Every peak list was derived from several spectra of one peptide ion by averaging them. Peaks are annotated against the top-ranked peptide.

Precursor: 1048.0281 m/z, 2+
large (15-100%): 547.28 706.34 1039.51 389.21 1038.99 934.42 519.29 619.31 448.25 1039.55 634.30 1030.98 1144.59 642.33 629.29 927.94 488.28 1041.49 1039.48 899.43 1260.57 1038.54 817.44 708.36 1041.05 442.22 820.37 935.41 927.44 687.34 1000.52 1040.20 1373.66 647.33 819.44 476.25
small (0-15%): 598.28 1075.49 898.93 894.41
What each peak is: y3 +DVR 389.21, y4 +V 488.28, y5 +M 619.31, y6 +S 706.34, y10 1144.59, y12 +DN 1373.66, y12++ 687.34, y17++ 898.93, y18++ +G 927.44, b5-NH3 476.25, b6-NH3 547.28, b7-NH3 634.30, b9-NH3 820.37, b10-NH3 934.42, precursor-H2O++ 1038.99, precursor-NH3++ 1039.51, y17++ isotope 899.43, y18++ isotope 927.94, b10-NH3 isotope 935.41
Possible sequences:
1. QLGPPASADNPLDLSMVDVR: 90%
Modified residues: none
Elemental formula: C89H147N25O31S
Intensity explained: 59%
Cleavages seen: 8 of 19
Residues the ladder does not order: Q1-L2, P4-A8, D9-N10, P11-L14, D18-R20

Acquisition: Organism: Zea mays. The method of fragmentation was CID.